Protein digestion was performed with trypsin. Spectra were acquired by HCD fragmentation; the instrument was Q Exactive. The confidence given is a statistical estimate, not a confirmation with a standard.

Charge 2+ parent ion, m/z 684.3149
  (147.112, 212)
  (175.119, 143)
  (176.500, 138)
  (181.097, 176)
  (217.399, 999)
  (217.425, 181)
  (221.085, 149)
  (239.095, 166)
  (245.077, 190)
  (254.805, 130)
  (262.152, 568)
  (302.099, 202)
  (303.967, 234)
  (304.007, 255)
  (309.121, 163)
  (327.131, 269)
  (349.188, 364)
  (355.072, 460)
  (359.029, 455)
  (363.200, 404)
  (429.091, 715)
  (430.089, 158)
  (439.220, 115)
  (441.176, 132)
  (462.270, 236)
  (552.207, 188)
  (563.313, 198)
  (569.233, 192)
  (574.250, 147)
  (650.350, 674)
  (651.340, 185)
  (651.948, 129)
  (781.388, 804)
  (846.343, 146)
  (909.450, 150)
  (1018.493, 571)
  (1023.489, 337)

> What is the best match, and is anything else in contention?
ESQNQMSTVTSR
Chance of being right: 0.99

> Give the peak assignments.
175.119 y1 | 262.152 y2 | 327.131 b3-H2O | 363.200 y3 | 441.176 b4-H2O | 462.270 y4 | 563.313 y5 | 569.233 b5-H2O | 650.350 y6 | 781.388 y7 | 909.450 y8 | 1023.489 y9

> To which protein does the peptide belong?
LIM domain 7 (LMO7, A0A3Q1M7E1), residues 878 to 889.